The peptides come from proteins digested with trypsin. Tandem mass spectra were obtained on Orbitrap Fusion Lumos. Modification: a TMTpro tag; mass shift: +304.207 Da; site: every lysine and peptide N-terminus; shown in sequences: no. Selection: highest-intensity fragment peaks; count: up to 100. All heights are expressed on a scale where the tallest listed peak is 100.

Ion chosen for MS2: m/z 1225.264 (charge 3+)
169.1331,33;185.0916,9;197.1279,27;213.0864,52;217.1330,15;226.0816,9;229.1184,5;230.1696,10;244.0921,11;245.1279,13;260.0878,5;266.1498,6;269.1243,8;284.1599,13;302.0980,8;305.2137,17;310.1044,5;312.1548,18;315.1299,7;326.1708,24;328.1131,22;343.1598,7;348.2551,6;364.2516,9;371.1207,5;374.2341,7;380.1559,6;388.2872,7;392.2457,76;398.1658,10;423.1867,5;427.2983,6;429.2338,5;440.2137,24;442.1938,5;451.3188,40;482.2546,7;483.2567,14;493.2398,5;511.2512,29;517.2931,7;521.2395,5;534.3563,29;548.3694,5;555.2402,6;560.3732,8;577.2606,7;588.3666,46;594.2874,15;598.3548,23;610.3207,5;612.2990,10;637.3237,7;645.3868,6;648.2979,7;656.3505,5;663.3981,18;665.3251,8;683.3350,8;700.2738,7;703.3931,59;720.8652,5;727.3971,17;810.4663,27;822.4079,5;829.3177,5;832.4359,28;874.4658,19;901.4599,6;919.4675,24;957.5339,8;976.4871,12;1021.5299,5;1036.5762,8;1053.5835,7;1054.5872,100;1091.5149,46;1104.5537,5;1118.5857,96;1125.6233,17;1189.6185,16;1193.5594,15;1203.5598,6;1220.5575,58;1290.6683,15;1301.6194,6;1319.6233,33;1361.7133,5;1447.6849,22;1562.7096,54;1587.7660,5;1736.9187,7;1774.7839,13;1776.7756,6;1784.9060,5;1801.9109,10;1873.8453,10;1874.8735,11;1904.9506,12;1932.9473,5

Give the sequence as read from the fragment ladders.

Precursor neutral mass is 3672.770 Da (m/z 1225.264, charge state 3+).

Here is the y series, read from the C-terminus and starting from water plus a proton (19.018):
y1 451.3188: +432.3010 = K(+304.21)
y2 598.3548: +147.0360 = M(+15.99)
y3 727.3971: +129.0423 = E
y4 874.4658: +147.0687 = F
y5 1021.5299: +147.0641 = F
y6 1118.5857: +97.0558 = P
y7 1189.6185: +71.0328 = A
y8 1290.6683: +101.0498 = T
y9 1361.7133: +71.0450 = A
Subtracting the last y ion from MH+: 2312.06 = a gap, left open

b series (read from the N-terminus; start 1.007, a proton):
b1 392.2457: +391.2384 = S with the terminal +304.21
b3 588.3666: +196.1209 = a gap, perhaps P + V
b4 703.3931: +115.0265 = D
b5 832.4359: +129.0428 = E
b6 919.4675: +87.0316 = S
b7 976.4871: +57.0196 = G
b8 1091.5149: +115.0278 = D
b9 1220.5575: +129.0426 = E
b10 1319.6233: +99.0658 = V
b11 1447.6849: +128.0616 = Q
b12 1562.7096: +115.0247 = D
b14 1774.7839: +212.0743 = a gap, perhaps D + P
b15 1873.8453: +99.0614 = V

Between the cleavages of b 1873.8453 and y 1361.7133, by the precursor mass: 439.23 = a gap, left open

That gives S[196.1209]DESGDEVQD[212.0743]V[439.23]ATAPFFEM[+15.9949]K; these steps do not settle the rest.

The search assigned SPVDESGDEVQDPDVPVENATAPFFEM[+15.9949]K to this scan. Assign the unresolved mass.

196.1209 = PV (calculated 196.121)
212.0743 = PD (calculated 212.080)
439.23 = PVEN (calculated 439.207)
Peptide mass: 3672.764 Da (calculated).

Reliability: very strong
Annotated peaks: PV-CO internal 169.1331; DP-CO internal 185.0916; PV internal 197.1279; DP internal 213.0864; PF-CO internal 217.1330; EV internal 229.1184; QD internal 244.0921; PF internal 245.1279; SGD internal 260.0878; GDE internal 302.0980; tag ion 305.2137; PVD internal 312.1548; ENA internal 315.1299; PVE internal 326.1708; DPD internal 328.1131; VQD internal 343.1598; a1 364.2516; b1 392.2457; VQDP internal 440.2137; y1 451.3188; PVENA internal 511.2512; PFFE internal 521.2395; y2-CH4SO 534.3563; a3 560.3732; b3 588.3666; y2 598.3548; PVENAT internal 612.2990; y8-NH3++ 637.3237; y3-CH4SO 663.3981; b4 703.3931; y3 727.3971; y4-CH4SO 810.4663; b5 832.4359; y4 874.4658; b6-H2O 901.4599; b6 919.4675; y5-CH4SO 957.5339; b7 976.4871; y5 1021.5299; y6-CH4SO 1054.5872; b8 1091.5149; y6 1118.5857; y7-CH4SO 1125.6233; y7 1189.6185; b9 1220.5575; y8 1290.6683; b10-H2O 1301.6194; b10 1319.6233; y9 1361.7133; b11 1447.6849; b12 1562.7096; y11-NH3 1587.7660; y13-CH4SO 1736.9187; b14 1774.7839; b15 1873.8453